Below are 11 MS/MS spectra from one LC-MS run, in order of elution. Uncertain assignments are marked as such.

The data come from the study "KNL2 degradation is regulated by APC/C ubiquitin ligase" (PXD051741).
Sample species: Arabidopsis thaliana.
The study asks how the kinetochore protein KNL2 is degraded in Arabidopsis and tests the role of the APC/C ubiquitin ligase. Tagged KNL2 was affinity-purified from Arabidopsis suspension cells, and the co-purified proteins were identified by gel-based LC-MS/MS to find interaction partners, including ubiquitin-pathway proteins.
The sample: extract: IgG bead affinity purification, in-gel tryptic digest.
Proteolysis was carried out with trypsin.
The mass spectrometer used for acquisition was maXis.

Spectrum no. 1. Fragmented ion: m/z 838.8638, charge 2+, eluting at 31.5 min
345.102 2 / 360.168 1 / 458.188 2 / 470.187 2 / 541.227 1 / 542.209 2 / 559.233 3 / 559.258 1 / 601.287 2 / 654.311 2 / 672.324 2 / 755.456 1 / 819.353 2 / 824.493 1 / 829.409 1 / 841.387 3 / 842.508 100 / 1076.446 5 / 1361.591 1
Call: LDSGDIGDEDEINER
Assignment confidence: about even
Explained peaks: 1076.446 [y9], 601.287 [b6], 470.187 [b5-H2O], 1361.591 [y12]

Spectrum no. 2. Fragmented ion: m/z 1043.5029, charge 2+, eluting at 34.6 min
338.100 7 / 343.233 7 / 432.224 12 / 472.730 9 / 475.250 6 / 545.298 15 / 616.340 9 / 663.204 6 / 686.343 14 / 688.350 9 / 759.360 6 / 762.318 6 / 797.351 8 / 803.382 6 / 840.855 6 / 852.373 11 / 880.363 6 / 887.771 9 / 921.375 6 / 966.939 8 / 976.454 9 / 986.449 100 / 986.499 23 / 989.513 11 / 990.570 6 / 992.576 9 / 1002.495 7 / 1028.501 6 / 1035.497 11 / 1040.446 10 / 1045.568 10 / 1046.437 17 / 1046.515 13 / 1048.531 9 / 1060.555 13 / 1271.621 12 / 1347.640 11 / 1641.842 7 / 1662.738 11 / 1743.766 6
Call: QDNSSALVLNDANNESAPVK
Assignment confidence: about even
Explained peaks: 1271.621 [y12], 343.233 [y3], 1641.842 [y16], 1743.766 [b17]

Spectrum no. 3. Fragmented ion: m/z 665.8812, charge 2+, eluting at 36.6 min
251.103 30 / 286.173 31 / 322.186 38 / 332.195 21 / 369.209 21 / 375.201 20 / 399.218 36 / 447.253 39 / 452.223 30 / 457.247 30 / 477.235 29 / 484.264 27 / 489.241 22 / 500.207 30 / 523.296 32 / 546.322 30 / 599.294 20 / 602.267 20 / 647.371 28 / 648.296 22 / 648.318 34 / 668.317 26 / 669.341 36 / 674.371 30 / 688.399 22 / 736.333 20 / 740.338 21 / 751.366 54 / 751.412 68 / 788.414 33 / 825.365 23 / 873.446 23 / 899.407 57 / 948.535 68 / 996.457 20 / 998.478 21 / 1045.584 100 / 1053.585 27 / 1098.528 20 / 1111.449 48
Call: TALPSTITVNVSK
Assignment confidence: highly likely
Explained peaks: 1045.584 [y10], 948.535 [y9], 447.253 [y4], 523.296 [y10^2], 286.173 [b3], 546.322 [y5], 647.371 [y6], 369.209 [ALPS internal]

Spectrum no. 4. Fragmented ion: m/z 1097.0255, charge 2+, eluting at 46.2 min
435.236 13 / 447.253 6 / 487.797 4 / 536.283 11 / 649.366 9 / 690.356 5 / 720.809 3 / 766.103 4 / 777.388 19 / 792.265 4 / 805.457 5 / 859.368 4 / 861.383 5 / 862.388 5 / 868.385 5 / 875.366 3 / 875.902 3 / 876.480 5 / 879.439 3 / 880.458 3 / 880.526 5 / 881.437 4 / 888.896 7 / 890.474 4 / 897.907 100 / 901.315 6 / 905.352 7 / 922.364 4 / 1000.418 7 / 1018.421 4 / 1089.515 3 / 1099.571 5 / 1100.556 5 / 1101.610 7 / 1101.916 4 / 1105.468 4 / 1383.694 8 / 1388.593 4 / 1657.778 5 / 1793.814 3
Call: LTANDC(+57.02)VQEEDIGVITPYR
Assignment confidence: highly likely
Explained peaks: 435.236 [y3], 536.283 [y4], 649.366 [y5], 1657.778 [b15], 805.457 [y7], 1388.593 [b12]

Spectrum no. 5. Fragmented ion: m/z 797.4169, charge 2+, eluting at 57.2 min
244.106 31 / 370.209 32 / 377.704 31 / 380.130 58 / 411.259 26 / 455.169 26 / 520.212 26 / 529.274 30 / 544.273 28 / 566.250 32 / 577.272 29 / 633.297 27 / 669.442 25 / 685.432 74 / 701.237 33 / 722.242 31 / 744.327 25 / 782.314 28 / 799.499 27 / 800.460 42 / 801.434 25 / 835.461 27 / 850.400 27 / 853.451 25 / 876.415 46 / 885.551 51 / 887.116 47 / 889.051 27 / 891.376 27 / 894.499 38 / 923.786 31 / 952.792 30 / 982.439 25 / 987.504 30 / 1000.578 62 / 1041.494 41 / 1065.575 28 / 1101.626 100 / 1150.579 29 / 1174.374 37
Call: M(+15.99)TMITDSLAVVLQR
Assignment confidence: about even
Could also be: MTM(+15.99)ITDSLAVVLQR [about even]
Explained peaks (first sequence): 1101.626 [y10], 685.432 [y6], 1000.578 [y9], 380.130 [b3], 885.551 [y8]

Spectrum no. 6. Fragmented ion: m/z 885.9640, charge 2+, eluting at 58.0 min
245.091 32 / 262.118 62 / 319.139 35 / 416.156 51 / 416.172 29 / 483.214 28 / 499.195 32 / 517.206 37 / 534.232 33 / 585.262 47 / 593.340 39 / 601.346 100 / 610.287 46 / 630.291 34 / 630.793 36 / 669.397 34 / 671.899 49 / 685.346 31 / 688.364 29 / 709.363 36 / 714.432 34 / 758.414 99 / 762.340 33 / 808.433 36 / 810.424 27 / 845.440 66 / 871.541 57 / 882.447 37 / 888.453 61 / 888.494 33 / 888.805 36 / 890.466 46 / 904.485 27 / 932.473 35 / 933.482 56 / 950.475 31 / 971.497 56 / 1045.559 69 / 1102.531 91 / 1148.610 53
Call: AVIASNIMYVVGQYSR
Assignment confidence: highly likely
Explained peaks: 1102.531 [y9], 971.497 [y8], 610.287 [y5], 808.433 [y7], 709.363 [y6], 669.397 [b7]

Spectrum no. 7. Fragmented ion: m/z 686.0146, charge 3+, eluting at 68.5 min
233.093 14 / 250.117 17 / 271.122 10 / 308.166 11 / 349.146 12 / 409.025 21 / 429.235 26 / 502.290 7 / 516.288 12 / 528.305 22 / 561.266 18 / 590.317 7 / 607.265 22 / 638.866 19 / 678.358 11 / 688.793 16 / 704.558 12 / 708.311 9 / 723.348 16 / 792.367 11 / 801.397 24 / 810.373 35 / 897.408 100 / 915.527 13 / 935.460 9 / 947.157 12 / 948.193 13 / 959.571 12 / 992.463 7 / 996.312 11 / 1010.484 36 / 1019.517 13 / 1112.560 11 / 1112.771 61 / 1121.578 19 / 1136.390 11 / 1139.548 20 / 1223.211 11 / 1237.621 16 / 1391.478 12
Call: NYISEVIVQLSSNEASFR
Assignment confidence: highly likely
Explained peaks: 897.408 [y8], 1010.484 [y9], 810.373 [y7], 429.235 [ISEV internal], 607.265 [b5], 561.266 [y10-NH3^2], 250.117 [a2], 723.348 [y6], 1237.621 [y11], 792.367 [y7-H2O], 992.463 [y9-H2O]

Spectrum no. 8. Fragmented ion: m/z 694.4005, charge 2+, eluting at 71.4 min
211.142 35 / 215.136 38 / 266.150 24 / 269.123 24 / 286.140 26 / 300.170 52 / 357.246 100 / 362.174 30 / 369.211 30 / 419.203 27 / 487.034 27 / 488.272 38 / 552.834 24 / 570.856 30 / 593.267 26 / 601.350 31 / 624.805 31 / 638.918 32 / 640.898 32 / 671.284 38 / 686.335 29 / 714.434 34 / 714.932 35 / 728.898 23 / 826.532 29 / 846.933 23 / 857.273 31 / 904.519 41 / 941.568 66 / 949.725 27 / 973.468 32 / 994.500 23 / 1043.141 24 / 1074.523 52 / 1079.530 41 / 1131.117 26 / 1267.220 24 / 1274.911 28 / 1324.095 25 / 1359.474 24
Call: LWFDVASLVPLK
Assignment confidence: highly likely
Explained peaks: 357.246 [y3], 941.568 [y9], 300.170 [b2], 826.532 [y8]

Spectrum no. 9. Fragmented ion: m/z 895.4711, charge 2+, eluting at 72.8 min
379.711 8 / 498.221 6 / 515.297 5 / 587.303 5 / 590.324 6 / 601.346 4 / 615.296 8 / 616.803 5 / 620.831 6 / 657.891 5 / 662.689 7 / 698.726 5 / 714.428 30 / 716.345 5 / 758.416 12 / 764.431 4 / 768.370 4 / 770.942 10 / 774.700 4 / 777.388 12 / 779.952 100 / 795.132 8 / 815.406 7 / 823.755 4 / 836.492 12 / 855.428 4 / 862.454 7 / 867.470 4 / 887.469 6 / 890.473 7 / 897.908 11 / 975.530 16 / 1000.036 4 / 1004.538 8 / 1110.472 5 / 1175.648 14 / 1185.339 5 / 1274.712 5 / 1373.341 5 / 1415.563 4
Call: GLETDVTVLDEILSSAK
Assignment confidence: highly likely
Explained peaks: 975.530 [y9], 1175.648 [y11], 615.296 [b6], 815.406 [b8], 862.454 [y8], 498.221 [b5-H2O], 1274.712 [y12], 587.303 [a6], 716.345 [b7], 601.346 [y6-NH3]

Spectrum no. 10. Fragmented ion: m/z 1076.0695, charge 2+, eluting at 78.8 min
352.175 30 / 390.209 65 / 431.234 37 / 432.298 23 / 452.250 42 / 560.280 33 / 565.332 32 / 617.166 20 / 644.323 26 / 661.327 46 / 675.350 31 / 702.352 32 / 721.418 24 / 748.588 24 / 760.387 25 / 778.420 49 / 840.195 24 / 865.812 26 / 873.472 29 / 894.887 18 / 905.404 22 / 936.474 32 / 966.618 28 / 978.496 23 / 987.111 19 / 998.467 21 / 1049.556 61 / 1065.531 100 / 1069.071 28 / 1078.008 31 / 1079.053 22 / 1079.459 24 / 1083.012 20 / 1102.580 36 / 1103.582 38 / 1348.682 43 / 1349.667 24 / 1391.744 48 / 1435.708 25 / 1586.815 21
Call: (-17.03)-QLQVIDQQITQLVTEQQR
Assignment confidence: almost certain
Explained peaks: 1049.556 [b9], 1391.744 [b12], 661.327 [y5], 452.250 [b4], 1103.582 [y9+i], 431.234 [y3], 1102.580 [y9], 560.280 [y4], 565.332 [b5], 936.474 [b8], 873.472 [y7], 760.387 [y6], 1586.815 [y13]

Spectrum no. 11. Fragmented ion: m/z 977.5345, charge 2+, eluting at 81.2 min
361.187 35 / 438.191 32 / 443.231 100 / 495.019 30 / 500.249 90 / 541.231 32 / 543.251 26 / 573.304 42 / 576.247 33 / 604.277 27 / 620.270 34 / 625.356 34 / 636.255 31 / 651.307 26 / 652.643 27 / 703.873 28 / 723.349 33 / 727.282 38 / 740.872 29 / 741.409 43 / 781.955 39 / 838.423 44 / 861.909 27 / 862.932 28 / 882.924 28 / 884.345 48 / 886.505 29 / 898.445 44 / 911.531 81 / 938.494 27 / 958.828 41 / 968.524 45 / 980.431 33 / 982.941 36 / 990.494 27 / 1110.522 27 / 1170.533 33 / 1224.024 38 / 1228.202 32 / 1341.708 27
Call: (-17.03)-QFIAGISELTPDAVQILR
Assignment confidence: about even
Explained peaks: 443.231 [b4], 500.249 [b5], 911.531 [y8], 968.524 [prec-H2O^2]